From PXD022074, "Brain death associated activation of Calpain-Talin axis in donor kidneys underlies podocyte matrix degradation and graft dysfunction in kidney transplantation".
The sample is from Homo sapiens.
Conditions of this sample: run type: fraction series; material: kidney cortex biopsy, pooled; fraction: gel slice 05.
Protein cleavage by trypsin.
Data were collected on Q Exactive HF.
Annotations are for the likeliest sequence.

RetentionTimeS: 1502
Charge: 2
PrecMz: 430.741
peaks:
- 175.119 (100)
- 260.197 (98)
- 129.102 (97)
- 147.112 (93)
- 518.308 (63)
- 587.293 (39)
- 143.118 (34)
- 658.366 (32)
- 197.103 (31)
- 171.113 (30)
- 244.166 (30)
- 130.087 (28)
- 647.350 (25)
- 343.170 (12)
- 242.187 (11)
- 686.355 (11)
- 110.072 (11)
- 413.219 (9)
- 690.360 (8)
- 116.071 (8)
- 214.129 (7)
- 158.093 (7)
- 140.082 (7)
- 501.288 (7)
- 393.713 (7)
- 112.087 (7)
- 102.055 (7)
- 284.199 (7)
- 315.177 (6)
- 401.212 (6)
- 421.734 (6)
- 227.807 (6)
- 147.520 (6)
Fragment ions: y1 175.119, y4 518.308, y5 647.350, b2 214.129, b3 343.170, b5 587.293, b6 686.355, y1-NH3 158.093, y4-NH3 501.288, y6-NH3^2 393.713, b2-NH3 197.103, a3 315.177, a6 658.366, prec-H2O^2 421.734, immonium E 102.055, immonium R-NH3 112.087
Match: GREPFVR (confidence 0.95)
Chemical formula: C38H61N13O10
Share of listed intensity explained: 43%
Observed mass: 859.467 Da
Order taken from the database: G1-R2, P4-F5